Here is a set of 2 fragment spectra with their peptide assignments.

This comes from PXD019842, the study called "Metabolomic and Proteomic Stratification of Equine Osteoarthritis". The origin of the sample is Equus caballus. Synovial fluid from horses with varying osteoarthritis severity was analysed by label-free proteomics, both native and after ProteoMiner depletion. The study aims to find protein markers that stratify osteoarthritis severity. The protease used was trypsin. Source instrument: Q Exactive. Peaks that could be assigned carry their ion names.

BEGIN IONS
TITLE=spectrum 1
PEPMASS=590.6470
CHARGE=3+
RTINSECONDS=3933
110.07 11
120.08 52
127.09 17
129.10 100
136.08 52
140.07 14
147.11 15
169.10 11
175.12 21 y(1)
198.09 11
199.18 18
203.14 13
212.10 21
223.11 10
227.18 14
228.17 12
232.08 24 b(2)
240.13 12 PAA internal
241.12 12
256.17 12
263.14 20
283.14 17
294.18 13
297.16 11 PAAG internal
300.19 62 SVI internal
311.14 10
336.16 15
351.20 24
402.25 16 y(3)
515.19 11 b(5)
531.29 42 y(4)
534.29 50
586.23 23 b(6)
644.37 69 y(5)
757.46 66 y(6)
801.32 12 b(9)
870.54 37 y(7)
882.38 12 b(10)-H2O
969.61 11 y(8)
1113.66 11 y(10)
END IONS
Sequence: AC(cam)ADPAAGSVILLENLR (99%)
Precursor mass error: +2.8 ppm
Bond coverage: 11 of 16
Observed mass: 1768.919 Da

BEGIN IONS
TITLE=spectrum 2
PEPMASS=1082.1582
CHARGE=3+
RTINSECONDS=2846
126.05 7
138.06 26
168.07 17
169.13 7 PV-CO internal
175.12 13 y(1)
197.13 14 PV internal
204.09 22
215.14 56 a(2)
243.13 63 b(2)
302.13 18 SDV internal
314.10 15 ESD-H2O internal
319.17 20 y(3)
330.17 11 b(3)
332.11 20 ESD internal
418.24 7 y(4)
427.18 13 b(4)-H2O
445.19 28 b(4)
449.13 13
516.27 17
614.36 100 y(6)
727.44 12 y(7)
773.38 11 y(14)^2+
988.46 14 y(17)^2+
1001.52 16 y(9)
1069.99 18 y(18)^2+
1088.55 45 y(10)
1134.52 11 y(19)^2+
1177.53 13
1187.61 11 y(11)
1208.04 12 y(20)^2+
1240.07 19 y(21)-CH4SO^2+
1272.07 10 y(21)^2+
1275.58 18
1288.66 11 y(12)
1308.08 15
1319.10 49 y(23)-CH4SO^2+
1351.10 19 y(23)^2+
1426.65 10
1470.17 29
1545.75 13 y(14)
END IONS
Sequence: LESDVSAQM(ox)EYC(cam)RNPC(cam)TVSC(cam)NIPVVSGR (99%)
Precursor mass error: +3.4 ppm
Bond coverage: 19 of 27
Observed mass: 3243.453 Da